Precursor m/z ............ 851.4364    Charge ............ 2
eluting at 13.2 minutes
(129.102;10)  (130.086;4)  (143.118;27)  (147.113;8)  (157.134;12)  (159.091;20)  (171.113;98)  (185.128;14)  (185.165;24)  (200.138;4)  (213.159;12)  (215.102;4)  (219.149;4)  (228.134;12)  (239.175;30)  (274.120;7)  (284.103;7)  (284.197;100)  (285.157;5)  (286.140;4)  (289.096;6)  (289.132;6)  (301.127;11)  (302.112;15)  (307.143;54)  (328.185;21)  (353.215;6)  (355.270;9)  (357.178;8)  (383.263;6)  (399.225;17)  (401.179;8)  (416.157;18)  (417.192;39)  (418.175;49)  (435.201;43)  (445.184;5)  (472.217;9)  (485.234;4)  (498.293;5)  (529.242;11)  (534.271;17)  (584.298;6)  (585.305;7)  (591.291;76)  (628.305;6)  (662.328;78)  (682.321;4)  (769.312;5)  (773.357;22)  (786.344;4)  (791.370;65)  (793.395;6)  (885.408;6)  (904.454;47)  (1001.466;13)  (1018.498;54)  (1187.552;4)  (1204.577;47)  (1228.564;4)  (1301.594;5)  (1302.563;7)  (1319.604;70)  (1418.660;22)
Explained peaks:
ion	m/z
b3	284.20
b2	171.11
y6	662.33
y5	591.29
y11	1319.60
y7	791.37
y9	1018.50
y2	307.14
y3-NH3	418.18
y10	1204.58
y8	904.45
y3	435.20
y3-H2O	417.19
a2	143.12
internal LV-CO	185.17
y7-H2O	773.36
y12	1418.66
internal LVD	328.19
imm(W)	159.09
internal DWN	416.16
internal ALVD	399.23
y4	534.27
internal DW	302.11
internal AL	185.13
y9-NH3	1001.47
internal NL	228.13
internal AL-CO	157.13
internal LV	213.16
internal DWNL	529.24
internal WN	301.13
y1-H2O	129.10
a4	355.27
internal VDW	401.18
y1	147.11
internal NLE	357.18
internal DW-CO	274.12
internal QC[Carbamidomethyl]	289.10
b4	383.26
y2-H2O	289.13
b5	498.29
internal GVQ	285.16
y11-H2O	1301.59
internal GVQC[Carbamidomethyl]	445.18
y1-NH3	130.09
internal VD	215.10
internal NL-CO	200.14
y10-NH3	1187.55
Ranked matches: {"VALVDWNLEAGVQC[Carbamidomethyl]K": "firm, 99%"}
Mods: carbamidomethylation on C14
Chemical formula: C75H120N20O23S
Calculated mass: 1700.8556 Da
Precursor error: +1.6 ppm
Matched intensity: 91%
Neutral mass: 1700.858 Da
Order taken from the database: V1-A2

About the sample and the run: Recorded for this sample: material: cells. Digestion: trypsin. MS instrument: Orbitrap Fusion Lumos.